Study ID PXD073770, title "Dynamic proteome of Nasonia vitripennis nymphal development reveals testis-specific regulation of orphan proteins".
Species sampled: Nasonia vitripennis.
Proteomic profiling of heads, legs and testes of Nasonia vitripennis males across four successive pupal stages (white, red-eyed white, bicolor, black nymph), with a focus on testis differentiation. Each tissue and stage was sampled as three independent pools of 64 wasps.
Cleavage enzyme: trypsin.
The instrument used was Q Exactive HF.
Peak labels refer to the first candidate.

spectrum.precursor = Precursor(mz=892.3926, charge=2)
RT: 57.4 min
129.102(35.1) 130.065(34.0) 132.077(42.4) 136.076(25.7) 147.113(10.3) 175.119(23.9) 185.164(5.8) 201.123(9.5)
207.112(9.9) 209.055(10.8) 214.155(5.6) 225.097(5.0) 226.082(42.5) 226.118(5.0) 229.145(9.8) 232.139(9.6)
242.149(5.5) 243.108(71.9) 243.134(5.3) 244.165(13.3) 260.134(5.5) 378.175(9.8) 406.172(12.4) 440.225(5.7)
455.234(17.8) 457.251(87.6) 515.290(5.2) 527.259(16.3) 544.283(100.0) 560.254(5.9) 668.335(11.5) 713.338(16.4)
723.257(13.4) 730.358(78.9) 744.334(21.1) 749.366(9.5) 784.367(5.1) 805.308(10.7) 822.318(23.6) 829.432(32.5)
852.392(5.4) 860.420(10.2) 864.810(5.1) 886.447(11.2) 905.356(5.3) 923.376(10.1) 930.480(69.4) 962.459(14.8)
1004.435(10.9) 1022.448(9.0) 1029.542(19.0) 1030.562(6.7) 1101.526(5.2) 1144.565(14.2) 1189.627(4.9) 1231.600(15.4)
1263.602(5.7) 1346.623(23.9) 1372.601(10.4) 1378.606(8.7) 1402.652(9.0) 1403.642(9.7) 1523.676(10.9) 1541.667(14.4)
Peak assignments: none
Interpretation: no confident match
Neutral mass: 1782.771 Da